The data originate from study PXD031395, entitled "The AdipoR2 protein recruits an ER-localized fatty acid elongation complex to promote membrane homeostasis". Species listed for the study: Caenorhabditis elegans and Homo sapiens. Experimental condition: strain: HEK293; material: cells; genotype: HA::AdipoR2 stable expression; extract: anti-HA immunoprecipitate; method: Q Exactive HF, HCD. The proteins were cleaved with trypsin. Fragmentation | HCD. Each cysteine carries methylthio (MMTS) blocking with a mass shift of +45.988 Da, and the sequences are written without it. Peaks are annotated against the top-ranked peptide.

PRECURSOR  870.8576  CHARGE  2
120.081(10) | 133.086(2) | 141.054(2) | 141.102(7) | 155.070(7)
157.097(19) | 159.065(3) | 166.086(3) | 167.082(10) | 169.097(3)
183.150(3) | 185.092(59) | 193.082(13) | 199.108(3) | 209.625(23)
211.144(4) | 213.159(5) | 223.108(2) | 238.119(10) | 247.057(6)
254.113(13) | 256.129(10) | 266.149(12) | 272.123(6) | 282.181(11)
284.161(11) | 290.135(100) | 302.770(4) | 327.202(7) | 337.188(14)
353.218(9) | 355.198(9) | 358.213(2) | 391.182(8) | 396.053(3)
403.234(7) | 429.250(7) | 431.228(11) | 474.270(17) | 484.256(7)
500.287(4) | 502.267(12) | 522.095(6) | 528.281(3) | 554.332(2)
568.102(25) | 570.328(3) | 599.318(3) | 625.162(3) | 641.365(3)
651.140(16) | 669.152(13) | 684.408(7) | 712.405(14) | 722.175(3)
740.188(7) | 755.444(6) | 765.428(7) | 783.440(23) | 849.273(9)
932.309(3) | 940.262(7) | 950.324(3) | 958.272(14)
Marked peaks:
imm(F): 120.08
a2: 141.10
internal-PS-CO: 157.10
internal-PS-H2O: 167.08
b2: 169.10
internal-PL-CO: 183.15
internal-PS: 185.09
y2: 193.08
internal-TP: 199.11
internal-PL: 211.14
b3-H2O: 238.12
internal-PC: 247.06
b3: 256.13
internal-PSV-H2O: 266.15
y3-H2O: 272.12
internal-PLA: 282.18
internal-PSV: 284.16
y3: 290.14
a4: 327.20
b4-H2O: 337.19
b4: 355.20
internal-FPL: 358.21
y4: 391.18
internal-PCC: 396.05
internal-FPLA: 429.25
internal-PSVF: 431.23
a5: 474.27
b5-H2O: 484.26
b5: 502.27
internal-PSVFP: 528.28
internal-PCCGD: 568.10
b6: 599.32
internal-PSVFPL: 641.37
internal-PCCGDT: 669.15
a7: 684.41
b7: 712.41
a8: 755.44
b8-H2O: 765.43
b8: 783.44
y9-H2O: 940.26
y9: 958.27
Putative peptide: APSVFPLAPCCGDTPSS (0.99)
Calculated mass: 1739.7027 Da | Mass error: -1.2 ppm | Precursor neutral mass: 1739.701 Da | Specificity: one end was not made by the enzyme | Order not fixed by the main ion series: A1-P2, P9-D13